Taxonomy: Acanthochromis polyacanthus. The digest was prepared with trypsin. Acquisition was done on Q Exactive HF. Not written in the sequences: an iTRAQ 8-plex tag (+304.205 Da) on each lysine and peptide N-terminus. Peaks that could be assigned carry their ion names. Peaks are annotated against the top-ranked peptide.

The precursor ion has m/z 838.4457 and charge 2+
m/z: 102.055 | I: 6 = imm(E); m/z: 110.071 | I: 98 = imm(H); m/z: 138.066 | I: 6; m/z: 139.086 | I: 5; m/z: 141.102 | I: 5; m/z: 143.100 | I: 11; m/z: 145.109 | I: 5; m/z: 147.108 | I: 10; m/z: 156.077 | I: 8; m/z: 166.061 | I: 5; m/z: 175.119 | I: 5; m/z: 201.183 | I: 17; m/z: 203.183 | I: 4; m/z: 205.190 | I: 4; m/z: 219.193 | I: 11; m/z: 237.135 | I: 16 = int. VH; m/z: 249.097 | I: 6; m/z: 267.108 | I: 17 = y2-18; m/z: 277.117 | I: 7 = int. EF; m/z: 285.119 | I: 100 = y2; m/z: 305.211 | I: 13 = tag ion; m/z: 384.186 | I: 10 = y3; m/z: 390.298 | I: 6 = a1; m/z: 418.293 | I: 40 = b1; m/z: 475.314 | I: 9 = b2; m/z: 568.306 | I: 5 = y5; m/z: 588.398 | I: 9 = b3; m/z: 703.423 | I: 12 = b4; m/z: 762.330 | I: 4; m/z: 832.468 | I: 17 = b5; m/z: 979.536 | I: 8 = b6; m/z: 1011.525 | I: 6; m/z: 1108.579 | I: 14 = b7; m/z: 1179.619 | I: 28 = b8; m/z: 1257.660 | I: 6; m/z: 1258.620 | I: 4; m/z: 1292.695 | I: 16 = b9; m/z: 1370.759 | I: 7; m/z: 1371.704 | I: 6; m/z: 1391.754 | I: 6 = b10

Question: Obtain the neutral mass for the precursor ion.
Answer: 1674.877 Da, the result of (m/z minus 1.00728) times 2.

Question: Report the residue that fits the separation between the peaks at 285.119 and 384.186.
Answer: They sit 99.067 apart, and that matches valine (V) (residue mass 99.068).

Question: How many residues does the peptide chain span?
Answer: 12 residues in total.

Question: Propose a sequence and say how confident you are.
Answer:
#1 IGIDEFEALVHE [very strong]

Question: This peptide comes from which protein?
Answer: Parvalbumin (A0A3Q1F343), residues 102 to 113.

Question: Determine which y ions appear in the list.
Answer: y2, y3 and y5.

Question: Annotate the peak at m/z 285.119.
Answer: The peak at m/z 285.119 comes from y2, that is, the last 2 residues (HE), charge 1+.

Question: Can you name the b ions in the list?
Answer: b1, b2, b3, b4, b5, b6, b7, b8, b9 and b10.